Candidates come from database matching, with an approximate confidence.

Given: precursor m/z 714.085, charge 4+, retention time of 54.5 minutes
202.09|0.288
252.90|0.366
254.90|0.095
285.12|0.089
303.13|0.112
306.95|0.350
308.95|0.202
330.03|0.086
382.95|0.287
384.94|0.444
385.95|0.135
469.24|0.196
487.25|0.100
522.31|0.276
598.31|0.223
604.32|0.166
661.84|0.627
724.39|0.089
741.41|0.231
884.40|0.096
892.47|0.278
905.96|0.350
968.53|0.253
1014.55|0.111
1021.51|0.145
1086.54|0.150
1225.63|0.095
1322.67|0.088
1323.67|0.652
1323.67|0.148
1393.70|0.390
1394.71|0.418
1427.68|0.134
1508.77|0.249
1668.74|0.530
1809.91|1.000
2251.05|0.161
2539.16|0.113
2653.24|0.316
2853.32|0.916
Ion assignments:
  724.39 y6
  968.53 y8
  1668.74 y13
  884.40 y14(2+)
  2251.05 y19
  2539.16 y21
  202.09 b2
  1086.54 b10
  2853.32 p
Best hit: SNLC[Carbamidomethyl]KPLGTDVC[Carbamidomethyl]NEC[Carbamidomethyl]HPFYTGKQK, 0.90
Modified residues: carbamidomethylation on C4, carbamidomethylation on C12 and carbamidomethylation on C15
Bonds covered: 7 of 23
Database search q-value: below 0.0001
Protein match: Large ribosomal subunit protein bL31 (rpmE, C3KAH5)
Protein positions: 26-49
Order not fixed by the main ion series: S1-N2, C4-K5, P6-D10, C12-H16, P17-F18, Y19-K24

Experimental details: Source species: Pseudomonas fluorescens. Recorded for this sample: material: cells; medium: BHI broth; time: 24 h growth; extract: whole-cell lysate, tryptic digest. The digest was prepared with trypsin. Acquisition was done on TripleTOF 6600.